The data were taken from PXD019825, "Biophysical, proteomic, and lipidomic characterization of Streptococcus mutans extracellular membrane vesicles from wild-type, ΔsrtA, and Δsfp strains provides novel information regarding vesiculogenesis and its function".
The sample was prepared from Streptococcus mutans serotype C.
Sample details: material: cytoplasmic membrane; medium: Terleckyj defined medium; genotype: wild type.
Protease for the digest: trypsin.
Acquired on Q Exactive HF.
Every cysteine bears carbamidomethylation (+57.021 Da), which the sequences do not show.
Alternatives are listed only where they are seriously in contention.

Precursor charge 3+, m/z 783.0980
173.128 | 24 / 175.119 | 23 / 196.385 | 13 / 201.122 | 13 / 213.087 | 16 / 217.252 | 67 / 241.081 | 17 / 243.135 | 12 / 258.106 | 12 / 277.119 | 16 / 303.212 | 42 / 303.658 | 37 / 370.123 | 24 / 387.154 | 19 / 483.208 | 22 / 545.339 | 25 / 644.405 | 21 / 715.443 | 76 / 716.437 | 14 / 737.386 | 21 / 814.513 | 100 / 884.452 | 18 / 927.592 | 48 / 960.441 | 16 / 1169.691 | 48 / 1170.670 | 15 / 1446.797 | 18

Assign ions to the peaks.
175.119  y1
241.081  b2-NH3
243.135  EL internal
258.106  b2
277.119  FE internal
303.212  y2
370.123  b3-NH3
387.154  b3
483.208  b4-NH3
545.339  y4
644.405  y5
715.443  y6
737.386  b7-H2O
814.513  y7
884.452  b8-H2O
927.592  y8
1169.691  y10

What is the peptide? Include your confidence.
QEELLAAFFENQLVAVLEKR (confidence 0.90)

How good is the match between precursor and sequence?
The expected m/z is 783.0934, making the error +5.9 ppm.

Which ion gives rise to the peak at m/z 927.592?
m/z: 927.592 | Ion: y8 | Description: the last 8 residues (LVAVLEKR), charge 1+

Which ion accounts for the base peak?
The peak at m/z 814.513 comes from y7, that is, the last 7 residues (VAVLEKR), charge 1+.